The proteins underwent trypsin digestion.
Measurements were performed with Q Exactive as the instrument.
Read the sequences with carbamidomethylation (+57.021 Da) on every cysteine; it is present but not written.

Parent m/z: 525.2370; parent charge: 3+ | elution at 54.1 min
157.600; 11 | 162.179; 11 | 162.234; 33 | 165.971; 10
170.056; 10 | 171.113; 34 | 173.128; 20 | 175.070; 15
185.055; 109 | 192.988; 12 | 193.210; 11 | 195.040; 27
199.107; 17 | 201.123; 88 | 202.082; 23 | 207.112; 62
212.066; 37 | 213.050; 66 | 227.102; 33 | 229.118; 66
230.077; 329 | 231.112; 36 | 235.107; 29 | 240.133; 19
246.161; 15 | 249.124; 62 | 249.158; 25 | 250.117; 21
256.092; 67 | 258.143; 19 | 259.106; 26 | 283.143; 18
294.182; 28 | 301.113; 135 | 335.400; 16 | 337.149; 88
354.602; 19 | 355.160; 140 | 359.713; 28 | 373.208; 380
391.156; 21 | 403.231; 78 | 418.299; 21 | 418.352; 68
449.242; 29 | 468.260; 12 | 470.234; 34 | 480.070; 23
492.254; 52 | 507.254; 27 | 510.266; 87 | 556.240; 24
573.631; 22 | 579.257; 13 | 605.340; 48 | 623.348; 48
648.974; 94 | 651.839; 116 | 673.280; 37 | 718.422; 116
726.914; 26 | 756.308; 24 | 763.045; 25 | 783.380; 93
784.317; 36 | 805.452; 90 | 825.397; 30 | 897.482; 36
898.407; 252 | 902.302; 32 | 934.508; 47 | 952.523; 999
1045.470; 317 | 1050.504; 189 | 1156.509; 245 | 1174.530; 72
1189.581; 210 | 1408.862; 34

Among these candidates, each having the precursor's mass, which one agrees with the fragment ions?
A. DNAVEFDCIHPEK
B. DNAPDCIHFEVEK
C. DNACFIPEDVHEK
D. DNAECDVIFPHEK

Answer A: DNAVEFDCIHPEK. Per candidate, the matched b and y ions number 8 for A, 2 for B, 3 for C and 4 for D.

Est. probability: 99%
Fragment matches:
ion	m/z
y(3)	373.208
b(2)	230.077
y(8)	1045.470
y(7)	898.407
y(9)-H2O	1156.509
b(3)	301.113
y(6)	783.380
y(4)	510.266
b(2)-NH3	213.050
y(4)-H2O	492.254
y(5)-H2O	605.340
y(5)	623.348
b(2)-H2O	212.066
a(2)	202.082
y(2)-H2O	258.143